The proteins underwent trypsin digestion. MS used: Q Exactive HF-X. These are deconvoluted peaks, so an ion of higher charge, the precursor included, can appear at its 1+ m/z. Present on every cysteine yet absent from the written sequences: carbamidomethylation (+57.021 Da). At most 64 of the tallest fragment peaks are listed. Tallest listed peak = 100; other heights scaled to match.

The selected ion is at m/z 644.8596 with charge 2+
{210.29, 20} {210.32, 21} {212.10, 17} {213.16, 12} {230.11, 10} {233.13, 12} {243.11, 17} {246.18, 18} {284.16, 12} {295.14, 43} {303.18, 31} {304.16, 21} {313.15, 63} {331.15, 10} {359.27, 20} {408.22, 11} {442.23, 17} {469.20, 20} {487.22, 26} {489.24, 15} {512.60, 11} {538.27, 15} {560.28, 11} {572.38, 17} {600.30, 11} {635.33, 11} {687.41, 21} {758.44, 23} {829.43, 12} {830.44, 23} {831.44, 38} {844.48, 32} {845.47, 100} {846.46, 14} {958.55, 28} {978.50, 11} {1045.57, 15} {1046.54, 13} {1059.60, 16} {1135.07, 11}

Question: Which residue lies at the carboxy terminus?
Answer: K, lysine.

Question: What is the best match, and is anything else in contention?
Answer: AASTISAN(+0.98)AAAIVK, 99%

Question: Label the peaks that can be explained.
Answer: b3-H2O+ = 212.10 | b3+ = 230.11 | y2+ = 246.18 | b4-H2O+ = 313.15 | y3+ = 359.27 | y6+ = 572.38 | y7+ = 687.41 | y8+ = 758.44 | y9+ = 845.47 | y10+ = 958.55 | y11+ = 1059.60

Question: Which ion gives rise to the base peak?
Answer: Ion: y9+. m/z: 845.47. Corresponds to the last 9 residues (SANAAAIVK), charge 1+.

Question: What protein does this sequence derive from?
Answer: Allophycocyanin beta subunit (apcB, O68970, Picosynechococcus sp.), residues 40 to 53.

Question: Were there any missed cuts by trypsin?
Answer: No.